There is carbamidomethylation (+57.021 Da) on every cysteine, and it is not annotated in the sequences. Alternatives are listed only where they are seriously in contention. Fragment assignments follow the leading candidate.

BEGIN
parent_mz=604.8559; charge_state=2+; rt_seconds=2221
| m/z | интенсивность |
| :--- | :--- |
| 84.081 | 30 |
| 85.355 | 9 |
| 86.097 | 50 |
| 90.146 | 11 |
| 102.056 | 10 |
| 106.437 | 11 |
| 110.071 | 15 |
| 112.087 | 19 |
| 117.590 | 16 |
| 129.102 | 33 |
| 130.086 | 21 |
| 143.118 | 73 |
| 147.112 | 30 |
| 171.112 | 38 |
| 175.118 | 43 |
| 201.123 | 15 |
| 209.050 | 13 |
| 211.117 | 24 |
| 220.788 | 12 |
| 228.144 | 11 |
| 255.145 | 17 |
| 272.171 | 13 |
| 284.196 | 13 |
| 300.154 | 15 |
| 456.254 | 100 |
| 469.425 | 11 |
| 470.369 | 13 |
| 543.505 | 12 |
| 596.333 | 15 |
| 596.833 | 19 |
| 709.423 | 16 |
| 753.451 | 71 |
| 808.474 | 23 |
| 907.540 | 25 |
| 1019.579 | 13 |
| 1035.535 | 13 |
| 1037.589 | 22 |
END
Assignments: 175.118 [y1 +R], 272.171 [y2 +P], 753.451 [y7], 228.144 [b2 +AR], 456.254 [b4 +LD], 255.145 [y2-NH3], 211.117 [b2-NH3], 284.196 [internal-ILG], 86.097 [immonium L/I], 112.087 [immonium R-NH3]
Peptide: ARLDPILGTPR
Estimated probability: 90%
Mods: none
Elemental formula: C53H93N17O15
Precursor error: -5.3 ppm
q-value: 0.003
Source protein: Nucleotidyl transferase AbiEii/AbiGii toxin family protein (NITMOv2_3122, A0A0K2GEZ1)

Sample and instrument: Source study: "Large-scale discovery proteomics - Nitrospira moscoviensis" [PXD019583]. Derived from Nitrospira moscoviensis. Sample conditions: run type: fraction series; strain: M-1; genome: NZ_CP011801.1; material: cells; medium: NOB mineral salts medium with nitrite; setting: membrane bioreactor, steady state; extract: soluble protein fraction, high pH reversed-phase fractionated; fraction: high pH fraction 5. The proteins were cleaved with trypsin. Instrument of acquisition: Q Exactive.